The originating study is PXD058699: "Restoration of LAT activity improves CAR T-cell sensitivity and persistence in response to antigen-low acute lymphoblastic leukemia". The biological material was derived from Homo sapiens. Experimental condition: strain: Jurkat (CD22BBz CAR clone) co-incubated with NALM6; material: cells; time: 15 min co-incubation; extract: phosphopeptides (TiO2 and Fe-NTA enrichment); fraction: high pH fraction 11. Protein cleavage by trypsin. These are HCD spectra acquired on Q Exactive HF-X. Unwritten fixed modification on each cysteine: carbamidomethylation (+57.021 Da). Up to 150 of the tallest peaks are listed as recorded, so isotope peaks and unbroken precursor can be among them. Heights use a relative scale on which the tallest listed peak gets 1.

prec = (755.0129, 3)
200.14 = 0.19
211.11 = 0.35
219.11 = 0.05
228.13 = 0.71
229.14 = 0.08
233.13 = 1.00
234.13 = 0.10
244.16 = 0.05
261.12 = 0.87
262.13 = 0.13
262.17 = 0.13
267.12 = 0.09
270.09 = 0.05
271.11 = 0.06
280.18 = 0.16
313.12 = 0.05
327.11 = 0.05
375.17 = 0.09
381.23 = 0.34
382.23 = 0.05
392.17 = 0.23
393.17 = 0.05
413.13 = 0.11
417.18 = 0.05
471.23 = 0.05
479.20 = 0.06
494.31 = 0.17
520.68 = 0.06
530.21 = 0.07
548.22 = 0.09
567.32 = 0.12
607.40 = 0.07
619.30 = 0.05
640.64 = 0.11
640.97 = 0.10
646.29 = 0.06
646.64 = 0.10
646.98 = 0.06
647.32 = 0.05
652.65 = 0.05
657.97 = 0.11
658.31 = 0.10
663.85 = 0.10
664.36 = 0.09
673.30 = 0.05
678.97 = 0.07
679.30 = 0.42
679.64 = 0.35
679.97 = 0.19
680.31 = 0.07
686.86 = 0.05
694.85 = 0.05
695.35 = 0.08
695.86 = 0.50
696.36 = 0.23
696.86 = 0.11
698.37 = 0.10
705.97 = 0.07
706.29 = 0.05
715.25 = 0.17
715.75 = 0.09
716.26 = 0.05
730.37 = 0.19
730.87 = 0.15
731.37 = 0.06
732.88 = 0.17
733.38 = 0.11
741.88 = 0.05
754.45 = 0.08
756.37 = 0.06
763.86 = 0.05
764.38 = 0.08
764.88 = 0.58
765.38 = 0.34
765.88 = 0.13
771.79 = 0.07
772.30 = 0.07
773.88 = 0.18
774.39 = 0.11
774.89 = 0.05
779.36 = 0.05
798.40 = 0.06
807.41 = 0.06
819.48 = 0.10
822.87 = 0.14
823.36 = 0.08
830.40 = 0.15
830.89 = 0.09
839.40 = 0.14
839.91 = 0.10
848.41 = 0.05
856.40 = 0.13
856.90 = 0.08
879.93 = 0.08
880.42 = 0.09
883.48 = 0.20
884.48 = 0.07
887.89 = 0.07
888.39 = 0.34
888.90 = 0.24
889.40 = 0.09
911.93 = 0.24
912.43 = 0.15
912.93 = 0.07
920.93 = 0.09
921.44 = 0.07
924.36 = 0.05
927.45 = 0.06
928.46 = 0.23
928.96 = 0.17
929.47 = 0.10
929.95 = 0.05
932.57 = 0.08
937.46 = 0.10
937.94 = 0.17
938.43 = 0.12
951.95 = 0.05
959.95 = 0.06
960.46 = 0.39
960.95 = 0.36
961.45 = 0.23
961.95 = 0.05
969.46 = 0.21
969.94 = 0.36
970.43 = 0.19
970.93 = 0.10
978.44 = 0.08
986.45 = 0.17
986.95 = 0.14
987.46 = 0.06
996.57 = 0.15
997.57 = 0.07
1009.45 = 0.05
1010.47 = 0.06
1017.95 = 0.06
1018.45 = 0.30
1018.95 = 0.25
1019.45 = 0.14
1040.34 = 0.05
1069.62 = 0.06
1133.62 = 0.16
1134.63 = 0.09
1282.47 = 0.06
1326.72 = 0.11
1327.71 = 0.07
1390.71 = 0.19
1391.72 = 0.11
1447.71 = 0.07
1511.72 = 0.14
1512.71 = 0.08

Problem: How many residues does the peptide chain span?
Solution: 18 residues in total.

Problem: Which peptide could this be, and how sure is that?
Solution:
#1 INPYMSS(ph)PCHIEM(ox)ILTEK(+4), probability 99%

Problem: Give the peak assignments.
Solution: 200.14: a2, 211.11: b2-17, 228.13: b2, 229.14: b2 13C, 262.17: y2-18, 280.18: y2, 375.17: internal NPY, 381.23: y3, 382.23: y3 13C, 392.17: internal PYM, 393.17: internal PYM 13C, 471.23: b4-17, 479.20: internal PYMS, 494.31: y4, 567.32: y9^2+, 607.40: y5, 619.30: b5, 663.85: y11-64^2+, 679.30: y16^3+, 679.64: y16^3+ 13C, 679.97: y16^3+ 13C2, 680.31: y16^3+ 13C3, 686.86: y11-18^2+, 695.86: y11^2+, 696.36: y11^2+ 13C, 696.86: y11^2+ 13C2, 730.37: y12-98^2+, 730.87: y12-98^2+ 13C, 731.37: y12-98^2+ 13C2, 773.88: y13-98^2+, 774.39: y13-98^2+ 13C, 774.89: y13-98^2+ 13C2, 779.36: y12^2+, 819.48: y7-64, 822.87: y13^2+, 839.40: y14-98^2+, 839.91: y14-98^2+ 13C, 856.40: y14-64^2+, 856.90: y14-64^2+ 13C, 883.48: y7, 884.48: y7 13C, 888.39: y14^2+, 888.90: y14^2+ 13C, 889.40: y14^2+ 13C2, 920.93: y15-98^2+, 921.44: y15-98^2+ 13C, 932.57: y8-64, 969.46: y16-98^2+, 969.94: y15^2+, 970.43: y15^2+ 13C, 970.93: y15^2+ 13C2, 986.45: y16-64^2+, 986.95: y16-64^2+ 13C, 987.46: y16-64^2+ 13C2, 996.57: y8, 997.57: y8 13C, 1009.45: y16-18^2+, 1018.45: y16^2+, 1018.95: y16^2+ 13C, 1019.45: y16^2+ 13C2, 1069.62: y9-64, 1133.62: y9, 1134.63: y9 13C, 1390.71: y11, 1391.72: y11 13C